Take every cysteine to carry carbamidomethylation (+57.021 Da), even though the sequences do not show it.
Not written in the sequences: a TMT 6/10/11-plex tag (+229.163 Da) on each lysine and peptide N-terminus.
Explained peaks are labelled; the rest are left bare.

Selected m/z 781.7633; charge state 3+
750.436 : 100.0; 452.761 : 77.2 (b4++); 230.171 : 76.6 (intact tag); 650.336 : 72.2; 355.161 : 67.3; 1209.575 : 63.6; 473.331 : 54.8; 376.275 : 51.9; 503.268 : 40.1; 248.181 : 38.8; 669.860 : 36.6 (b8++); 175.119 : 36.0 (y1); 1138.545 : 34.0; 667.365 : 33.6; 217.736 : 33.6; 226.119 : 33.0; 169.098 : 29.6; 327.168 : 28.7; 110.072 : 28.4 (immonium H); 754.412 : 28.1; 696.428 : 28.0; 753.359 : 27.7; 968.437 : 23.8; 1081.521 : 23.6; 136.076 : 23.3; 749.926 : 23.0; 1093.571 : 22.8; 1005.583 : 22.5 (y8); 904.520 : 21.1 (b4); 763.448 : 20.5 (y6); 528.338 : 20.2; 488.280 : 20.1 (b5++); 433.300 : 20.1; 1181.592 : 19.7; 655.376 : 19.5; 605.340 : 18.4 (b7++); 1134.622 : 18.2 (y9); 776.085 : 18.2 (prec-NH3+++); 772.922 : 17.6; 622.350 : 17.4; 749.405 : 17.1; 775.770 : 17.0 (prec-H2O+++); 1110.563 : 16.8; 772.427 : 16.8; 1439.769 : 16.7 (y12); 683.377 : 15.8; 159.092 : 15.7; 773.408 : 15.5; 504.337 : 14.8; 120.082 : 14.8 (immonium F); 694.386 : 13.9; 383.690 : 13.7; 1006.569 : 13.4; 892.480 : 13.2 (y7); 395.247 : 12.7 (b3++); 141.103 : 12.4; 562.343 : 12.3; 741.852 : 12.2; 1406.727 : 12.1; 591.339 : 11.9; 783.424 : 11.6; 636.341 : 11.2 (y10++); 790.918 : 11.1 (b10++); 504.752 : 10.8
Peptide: SKDDAPHELESQFILR, probability 99%
Mods: only the fixed ones | Precursor mass error: +1.9 ppm | Explained intensity: 28% | Bonds covered: 9 of 15 | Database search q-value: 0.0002 | From protein: Transcription initiation factor TFIID subunit 7 (Taf7, A0A8I6ABH9) | Species: Rattus norvegicus | Measured neutral mass: 2342.268 Da

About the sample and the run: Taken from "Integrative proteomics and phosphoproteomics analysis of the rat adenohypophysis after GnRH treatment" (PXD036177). Sample: Rattus norvegicus. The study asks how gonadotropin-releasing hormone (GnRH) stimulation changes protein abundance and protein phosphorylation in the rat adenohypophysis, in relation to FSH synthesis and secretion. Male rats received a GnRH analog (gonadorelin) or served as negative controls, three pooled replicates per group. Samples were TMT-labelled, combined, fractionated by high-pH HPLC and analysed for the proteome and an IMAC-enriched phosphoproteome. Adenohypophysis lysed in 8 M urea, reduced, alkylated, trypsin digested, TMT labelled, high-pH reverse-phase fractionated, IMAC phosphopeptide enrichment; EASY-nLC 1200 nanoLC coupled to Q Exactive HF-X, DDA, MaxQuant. Recorded for this sample: material: adenohypophysis; multiplexed conditions: negative control and GnRH (gonadorelin) treated. The digestion used trypsin. How were the ions fragmented? By HCD.